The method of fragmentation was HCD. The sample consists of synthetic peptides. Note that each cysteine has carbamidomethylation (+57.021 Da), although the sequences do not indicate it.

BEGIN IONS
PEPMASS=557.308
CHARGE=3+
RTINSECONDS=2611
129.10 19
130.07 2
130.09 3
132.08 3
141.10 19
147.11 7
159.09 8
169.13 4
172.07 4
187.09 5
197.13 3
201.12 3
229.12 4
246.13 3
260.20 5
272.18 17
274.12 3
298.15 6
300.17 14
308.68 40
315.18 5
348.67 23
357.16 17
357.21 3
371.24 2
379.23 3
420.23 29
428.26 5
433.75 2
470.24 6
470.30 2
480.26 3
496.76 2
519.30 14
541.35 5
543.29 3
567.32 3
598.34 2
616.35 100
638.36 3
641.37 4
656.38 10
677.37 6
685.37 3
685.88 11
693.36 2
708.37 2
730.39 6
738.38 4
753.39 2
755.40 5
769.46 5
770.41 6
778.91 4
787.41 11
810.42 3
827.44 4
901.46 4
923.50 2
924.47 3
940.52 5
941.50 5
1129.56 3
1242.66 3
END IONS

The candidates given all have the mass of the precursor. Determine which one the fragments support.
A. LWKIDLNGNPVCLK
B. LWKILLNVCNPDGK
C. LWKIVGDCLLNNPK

A, sequence LWKIDLNGNPVCLK. b and y ions matched in the spectrum: 19 for A, 8 for B and 9 for C.

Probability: 99%
Interpreted peaks:
m/z 129.10: y1-H2O
m/z 130.09: y1-NH3
m/z 147.11: y1
m/z 159.09: imm(W)
m/z 169.13: int. PV-CO
m/z 172.07: int. NG
m/z 197.13: int. PV
m/z 201.12: int. ID-CO
m/z 229.12: int. ID
m/z 246.13: int. CL-CO
m/z 260.20: y2
m/z 272.18: a2
m/z 274.12: int. CL
m/z 300.17: b2
m/z 308.68: y5^2+
m/z 315.18: int. WK
m/z 357.16: int. PVC
m/z 357.21: int. KID
m/z 420.23: y3
m/z 428.26: b3
m/z 433.75: b7-NH3^2+
m/z 519.30: y4
m/z 541.35: b4
m/z 543.29: int. WKID
m/z 616.35: y5
m/z 638.36: b5-H2O
m/z 656.38: b5
m/z 677.37: y12-NH3^2+
m/z 685.88: y12^2+
m/z 730.39: y6
m/z 769.46: b6
m/z 770.41: y13-NH3^2+
m/z 778.91: y13^2+
m/z 787.41: y7
m/z 901.46: y8
m/z 923.50: b8-NH3
m/z 940.52: b8
m/z 1129.56: y10
m/z 1242.66: y11